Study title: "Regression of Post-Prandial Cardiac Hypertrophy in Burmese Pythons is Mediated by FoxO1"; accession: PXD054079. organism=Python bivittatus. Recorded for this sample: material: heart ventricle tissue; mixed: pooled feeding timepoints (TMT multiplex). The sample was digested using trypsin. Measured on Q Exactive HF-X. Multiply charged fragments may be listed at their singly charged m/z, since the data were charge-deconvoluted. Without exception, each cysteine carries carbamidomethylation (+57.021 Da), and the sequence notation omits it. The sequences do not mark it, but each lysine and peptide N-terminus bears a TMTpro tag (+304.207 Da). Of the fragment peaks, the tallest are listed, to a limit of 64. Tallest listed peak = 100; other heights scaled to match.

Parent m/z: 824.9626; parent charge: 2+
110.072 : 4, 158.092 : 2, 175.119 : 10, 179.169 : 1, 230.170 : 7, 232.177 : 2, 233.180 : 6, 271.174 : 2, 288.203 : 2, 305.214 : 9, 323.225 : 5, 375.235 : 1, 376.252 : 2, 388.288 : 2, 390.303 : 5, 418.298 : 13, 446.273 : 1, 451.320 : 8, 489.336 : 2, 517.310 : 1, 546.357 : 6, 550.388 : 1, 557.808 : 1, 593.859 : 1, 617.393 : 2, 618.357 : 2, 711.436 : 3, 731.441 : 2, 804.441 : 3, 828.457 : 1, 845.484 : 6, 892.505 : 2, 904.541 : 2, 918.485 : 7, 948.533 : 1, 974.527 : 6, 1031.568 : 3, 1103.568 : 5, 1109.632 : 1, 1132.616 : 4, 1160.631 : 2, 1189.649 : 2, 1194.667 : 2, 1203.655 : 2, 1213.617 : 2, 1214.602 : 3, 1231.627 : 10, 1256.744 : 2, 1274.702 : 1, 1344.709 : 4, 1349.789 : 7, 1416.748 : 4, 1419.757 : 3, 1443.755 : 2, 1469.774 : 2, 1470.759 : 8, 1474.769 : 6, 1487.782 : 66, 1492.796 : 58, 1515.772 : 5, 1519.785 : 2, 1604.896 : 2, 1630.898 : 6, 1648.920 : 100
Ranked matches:
1. LQEENITAASLR 99%
Formula: C64[13C]7H122N18[15N]2O24
Protein: Caldesmon isoform X1 (CALD1, A0A9F5IH12)
Organism: Python bivittatus
Peaks accounted for:
110.072 : 4 = unassigned, 158.092 : 2 = y1-NH3, 175.119 : 10 = y1, 179.169 : 1 = unassigned, 230.170 : 7 = unassigned, 232.177 : 2 = unassigned, 233.180 : 6 = unassigned, 271.174 : 2 = y2-NH3, 288.203 : 2 = y2, 305.214 : 9 = whole tag, 323.225 : 5 = unassigned, 375.235 : 1 = y3, 376.252 : 2 = unassigned, 388.288 : 2 = unassigned, 390.303 : 5 = a1, 418.298 : 13 = b1, 446.273 : 1 = y4, 451.320 : 8 = unassigned, 489.336 : 2 = unassigned, 517.310 : 1 = y5, 546.357 : 6 = b2, 550.388 : 1 = unassigned, 557.808 : 1 = unassigned, 593.859 : 1 = unassigned, 617.393 : 2 = unassigned, 618.357 : 2 = y6, 711.436 : 3 = unassigned, 731.441 : 2 = y7, 804.441 : 3 = b4, 828.457 : 1 = y8-NH3, 845.484 : 6 = y8, 892.505 : 2 = unassigned, 904.541 : 2 = unassigned, 918.485 : 7 = b5, 948.533 : 1 = unassigned, 974.527 : 6 = y9, 1031.568 : 3 = b6, 1103.568 : 5 = y10, 1109.632 : 1 = unassigned, 1132.616 : 4 = b7, 1160.631 : 2 = unassigned, 1189.649 : 2 = unassigned, 1194.667 : 2 = unassigned, 1203.655 : 2 = b8, 1213.617 : 2 = y11-H2O, 1214.602 : 3 = y11-NH3, 1231.627 : 10 = y11, 1256.744 : 2 = unassigned, 1274.702 : 1 = b9, 1344.709 : 4 = unassigned, 1349.789 : 7 = unassigned, 1416.748 : 4 = unassigned, 1419.757 : 3 = unassigned, 1443.755 : 2 = unassigned, 1469.774 : 2 = unassigned, 1470.759 : 8 = unassigned, 1474.769 : 6 = unassigned, 1487.782 : 66 = unassigned, 1492.796 : 58 = unassigned, 1515.772 : 5 = unassigned, 1519.785 : 2 = unassigned, 1604.896 : 2 = unassigned, 1630.898 : 6 = unassigned, 1648.920 : 100 = parent